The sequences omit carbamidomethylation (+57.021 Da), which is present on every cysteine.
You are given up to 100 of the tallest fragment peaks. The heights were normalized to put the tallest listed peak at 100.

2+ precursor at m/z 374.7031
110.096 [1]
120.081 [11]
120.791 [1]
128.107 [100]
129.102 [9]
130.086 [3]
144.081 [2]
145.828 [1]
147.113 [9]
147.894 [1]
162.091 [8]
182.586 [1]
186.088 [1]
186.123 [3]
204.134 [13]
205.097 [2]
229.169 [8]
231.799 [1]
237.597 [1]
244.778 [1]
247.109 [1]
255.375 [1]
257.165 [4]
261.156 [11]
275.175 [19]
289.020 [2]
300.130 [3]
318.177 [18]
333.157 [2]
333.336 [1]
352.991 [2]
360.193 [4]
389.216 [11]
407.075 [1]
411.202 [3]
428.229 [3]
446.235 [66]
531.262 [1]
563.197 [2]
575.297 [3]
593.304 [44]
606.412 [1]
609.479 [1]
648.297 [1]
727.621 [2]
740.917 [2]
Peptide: [Acetyl]-LFGAGGGK
Probability correct: 0.99
Also possible: nothing close
Mods: acetylation on the N-terminus | Chemical formula: C34H53N9O10 | Calculated mass: 747.3915 Da | Error: +0.1 ppm | Backbone bonds with an ion: 7 of 7 | Organism: Homo sapiens | Neutral mass: 747.392 Da | Residues whose order the peaks leave open: none
Fragment matches:
y1 147.113
y2 204.134
y3 261.156
y4 318.177
y5 389.216
y6 446.235
y7 593.304
b3 360.193
y1-H2O 129.102
y1-NH3 130.086
y2-H2O 186.123
a1 128.107
a2 275.175
internal GAG 186.088
internal FG 205.097
internal FGAG 333.157
imm. F 120.081

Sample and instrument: Sample source (organism): Homo sapiens. Peptides were produced with trypsin as the protease. The peptide ions were fragmented by HCD.